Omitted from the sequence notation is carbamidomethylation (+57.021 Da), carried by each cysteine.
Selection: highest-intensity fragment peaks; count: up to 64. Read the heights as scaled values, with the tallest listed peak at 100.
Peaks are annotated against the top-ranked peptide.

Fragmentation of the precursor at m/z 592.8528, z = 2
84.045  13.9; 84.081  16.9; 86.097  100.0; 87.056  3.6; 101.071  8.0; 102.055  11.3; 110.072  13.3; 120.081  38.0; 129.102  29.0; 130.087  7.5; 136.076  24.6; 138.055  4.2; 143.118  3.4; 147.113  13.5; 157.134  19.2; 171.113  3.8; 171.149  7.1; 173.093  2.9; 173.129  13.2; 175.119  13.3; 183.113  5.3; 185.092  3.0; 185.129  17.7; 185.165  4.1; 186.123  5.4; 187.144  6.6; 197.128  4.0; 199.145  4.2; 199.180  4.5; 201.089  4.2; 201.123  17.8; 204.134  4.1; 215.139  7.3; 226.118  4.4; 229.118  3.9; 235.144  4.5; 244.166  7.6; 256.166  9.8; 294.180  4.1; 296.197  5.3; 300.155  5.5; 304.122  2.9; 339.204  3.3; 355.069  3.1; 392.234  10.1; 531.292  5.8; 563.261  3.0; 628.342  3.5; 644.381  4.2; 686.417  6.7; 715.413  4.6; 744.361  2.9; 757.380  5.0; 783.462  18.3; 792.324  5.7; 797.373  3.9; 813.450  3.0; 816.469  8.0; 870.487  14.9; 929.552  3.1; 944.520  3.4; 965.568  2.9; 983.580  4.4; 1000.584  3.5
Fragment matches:
- L/I immonium, 86.097
- y1-H2O, 129.102
- a2, 157.134
- b2, 185.129
- K-NH3 immonium, 84.081
- Q-NH3 immonium, 84.045
- y1, 147.113
- b3, 256.166
- y8, 816.469
- Q immonium, 101.071
- y1-NH3, 130.087
- y5, 531.292
- y2-H2O, 186.123
- y7, 715.413
- y6, 644.381
- y2, 204.134
- y10, 1000.584
- y9, 929.552
Top hit: ALALTALAQQGK
Chance of being right: 99%
Alternative assignments: none
Chemical formula: C52H93N15O16; Calculated mass: 1183.6925 Da; Intensity explained: 45%; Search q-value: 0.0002; Observed mass: 1183.691 Da

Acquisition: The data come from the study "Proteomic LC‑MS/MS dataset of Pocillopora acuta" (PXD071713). The analysed material came from Pocillopora acuta. Conditions of this sample: material: whole larvae (pool of 10); time: planula larva. Proteolysis was carried out with trypsin. Spectra were recorded on Q Exactive HF using HCD fragmentation.